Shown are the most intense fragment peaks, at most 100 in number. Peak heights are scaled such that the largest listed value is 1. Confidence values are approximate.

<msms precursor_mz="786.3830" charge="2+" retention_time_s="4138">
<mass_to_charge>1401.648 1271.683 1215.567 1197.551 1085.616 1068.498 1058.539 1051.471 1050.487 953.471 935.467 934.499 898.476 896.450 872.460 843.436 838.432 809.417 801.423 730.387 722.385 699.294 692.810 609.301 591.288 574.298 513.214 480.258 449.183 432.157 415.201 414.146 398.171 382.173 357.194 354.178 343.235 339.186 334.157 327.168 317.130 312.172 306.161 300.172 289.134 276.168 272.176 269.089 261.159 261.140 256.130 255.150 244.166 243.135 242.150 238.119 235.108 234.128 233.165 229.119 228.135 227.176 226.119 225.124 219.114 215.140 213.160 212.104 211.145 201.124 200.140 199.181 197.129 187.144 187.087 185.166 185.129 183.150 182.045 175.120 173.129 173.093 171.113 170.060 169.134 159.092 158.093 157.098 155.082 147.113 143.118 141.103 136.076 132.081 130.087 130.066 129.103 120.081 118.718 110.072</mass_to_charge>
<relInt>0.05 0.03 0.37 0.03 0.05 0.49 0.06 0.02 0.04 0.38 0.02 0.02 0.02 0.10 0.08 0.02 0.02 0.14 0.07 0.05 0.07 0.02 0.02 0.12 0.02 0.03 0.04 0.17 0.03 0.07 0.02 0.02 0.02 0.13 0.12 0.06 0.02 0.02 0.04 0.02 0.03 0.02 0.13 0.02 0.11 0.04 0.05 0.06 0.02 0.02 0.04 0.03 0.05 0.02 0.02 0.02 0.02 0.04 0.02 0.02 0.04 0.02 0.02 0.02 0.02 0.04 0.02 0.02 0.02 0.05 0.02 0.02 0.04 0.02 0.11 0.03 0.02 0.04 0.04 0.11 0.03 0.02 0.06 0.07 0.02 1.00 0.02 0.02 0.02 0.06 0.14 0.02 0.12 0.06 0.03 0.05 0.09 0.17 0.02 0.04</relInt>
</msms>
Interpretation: GIWFDGSSIEGFTR (prob. 99%)
Modified residues: none; Calculated mass: 1570.7416 Da; Intensity explained: 62%; Bond coverage: 11 of 13; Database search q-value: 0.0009; Order not shown by the fragments: G1-I2, G11-F12
Ion assignments:
120.081  immonium F
143.118  a2+
158.093  y1-NH3+
159.092  immonium W
171.113  b2+
173.129  int SI-CO
175.120  y1+
201.124  int SI
215.140  int IE-CO
225.124  int IE-H2O
243.135  int IE
272.176  int IW-CO
276.168  y2+
300.172  int IW
306.161  int WF-CO
334.157  int WF
339.186  b3-H2O+
357.194  b3+
449.183  int WFD
480.258  y4+
591.288  y5-H2O+
609.301  y5+
692.810  y12-NH3++
722.385  y6+
809.417  y7+
896.450  y8+
935.467  y9-H2O+
953.471  y9+
1050.487  y10-H2O+
1051.471  y10-NH3+
1068.498  y10+
1197.551  y11-H2O+
1215.567  y11+
1401.648  y12+

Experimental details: The sample: material: groundwater filter biomass (0.2 µm); setting: karstic carbonate rock aquifer groundwater; extract: phenol-chloroform protein extract, in-gel tryptic digest. Proteins were proteolysed with trypsin. Fragment spectra were generated by HCD and measured on Q Exactive HF.